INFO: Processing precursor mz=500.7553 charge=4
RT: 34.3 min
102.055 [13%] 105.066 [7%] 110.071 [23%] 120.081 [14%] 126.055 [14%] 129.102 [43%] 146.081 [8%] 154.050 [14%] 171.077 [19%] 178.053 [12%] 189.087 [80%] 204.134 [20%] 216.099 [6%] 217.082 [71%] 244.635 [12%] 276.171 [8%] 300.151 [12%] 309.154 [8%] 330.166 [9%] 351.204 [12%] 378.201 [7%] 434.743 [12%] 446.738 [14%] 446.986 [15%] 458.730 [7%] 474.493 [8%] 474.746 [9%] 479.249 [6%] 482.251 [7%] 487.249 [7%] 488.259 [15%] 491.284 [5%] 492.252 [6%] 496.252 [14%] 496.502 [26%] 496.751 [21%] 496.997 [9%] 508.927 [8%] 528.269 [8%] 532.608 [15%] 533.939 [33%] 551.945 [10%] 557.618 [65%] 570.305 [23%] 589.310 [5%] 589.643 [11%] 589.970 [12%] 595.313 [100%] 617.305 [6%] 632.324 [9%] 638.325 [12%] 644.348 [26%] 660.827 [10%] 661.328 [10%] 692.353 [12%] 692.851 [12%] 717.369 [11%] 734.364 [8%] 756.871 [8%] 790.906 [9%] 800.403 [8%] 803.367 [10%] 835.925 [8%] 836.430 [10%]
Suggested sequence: SEIAHRFKDLGEEHFKG (secure)
Elemental formula: C89H134N26O27
Theoretical neutral mass: 1998.9912 Da
Bonds covered: 10 of 16
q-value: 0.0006
Protein match: Albumin (ALB, P02769)
Measured neutral mass: 1998.992 Da
Residues the ladder does not order: H5-D9, G11-E12, K16-G17
Ion assignments: y15+++ (595.31) | a2 (189.09) | b2 (217.08) | y14+++ (557.62) | y13+++ (533.94) | precursor-NH3++++ (496.50) | imm H (110.07) | precursor-NH3++++ isotope (496.75) | y2 (204.13) | y15++++ isotope (446.99) | y4 (488.26) | y15++++ (446.74) | imm F (120.08) | precursor-H2O++++ (496.25) | imm E (102.06) | b12++ isotope (692.85) | y4++ (244.64) | y16+++ (638.33) | y3 (351.20) | y5-H2O++ (300.15) | b12++ (692.35) | y7 (803.37) | y14++ isotope (836.43) | b3 (330.17) | y13++ (800.40) | b13++ (756.87) | y5++ (309.15) | y14++ (835.93) | internal FK (276.17) | y8++ (458.73) | y5 (617.31)

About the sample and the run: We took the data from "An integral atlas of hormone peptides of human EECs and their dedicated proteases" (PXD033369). The sample material stems from Homo sapiens. Lysates: urea lysis, methanol/chloroform peptide extraction; supernatants acidified. Reduction/alkylation, Oasis HLB SPE. Nano-LC C18 (Poroshell 50 cm), 95 min gradient, Orbitrap Exploris 480 DDA, stepped HCD. Conditions of this sample: genotype: CPE knockout. The samples were not digested with a protease. Acquired on Orbitrap Exploris 480.